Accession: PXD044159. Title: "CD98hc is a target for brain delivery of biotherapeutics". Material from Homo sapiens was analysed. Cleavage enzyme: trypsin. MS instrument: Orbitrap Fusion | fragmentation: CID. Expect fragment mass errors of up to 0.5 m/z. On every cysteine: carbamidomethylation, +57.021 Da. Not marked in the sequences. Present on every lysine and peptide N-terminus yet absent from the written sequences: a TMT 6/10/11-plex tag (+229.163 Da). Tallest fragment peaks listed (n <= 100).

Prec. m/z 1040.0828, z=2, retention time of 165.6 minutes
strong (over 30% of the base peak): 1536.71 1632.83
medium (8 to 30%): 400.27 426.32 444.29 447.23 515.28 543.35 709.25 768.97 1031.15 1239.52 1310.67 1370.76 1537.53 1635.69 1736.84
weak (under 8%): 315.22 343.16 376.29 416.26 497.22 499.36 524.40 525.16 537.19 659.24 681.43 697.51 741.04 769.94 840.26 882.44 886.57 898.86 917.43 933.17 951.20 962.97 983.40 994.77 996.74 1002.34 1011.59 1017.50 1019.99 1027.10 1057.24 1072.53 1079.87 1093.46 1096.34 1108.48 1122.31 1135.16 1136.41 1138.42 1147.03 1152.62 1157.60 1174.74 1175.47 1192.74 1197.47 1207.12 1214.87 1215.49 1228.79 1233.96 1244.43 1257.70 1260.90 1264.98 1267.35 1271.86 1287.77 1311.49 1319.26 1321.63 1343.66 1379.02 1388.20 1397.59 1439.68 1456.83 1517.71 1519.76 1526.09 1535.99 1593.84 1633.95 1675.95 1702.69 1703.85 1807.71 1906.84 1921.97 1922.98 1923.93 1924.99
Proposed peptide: LTVPELTQQMFDAK
Probability: 99%
Lower-ranked matches: nothing close
Formula: C88[13C]8H157N19[15N]2O27S; Mass error: +1.1 ppm; Intensity explained: 60%; Bonds covered: 12 of 13; Observed mass: 2078.151 Da; Termini: one end was not made by the enzyme; Order taken from the database: none
Marked peaks: 315.22: a1, 343.16: b1, 376.29: y1, 416.26: a2, 426.32: b2-H2O, 444.29: b2, 447.23: y2, 515.28: a3, 525.16: b3-H2O, 543.35: b3, 709.25: y4, 768.97: y11²⁺, 840.26: y5, 882.44: b6, 983.40: b7, 1031.15: p-H2O²⁺, 1197.47: y8, 1239.52: b9, 1310.67: y9, 1311.49: y9+i, 1370.76: b10, 1439.68: y10, 1517.71: b11, 1519.76: y11-NH3, 1536.71: y11, 1537.53: y11+i, 1632.83: b12, 1633.95: b12+i, 1635.69: y12, 1703.85: b13, 1736.84: y13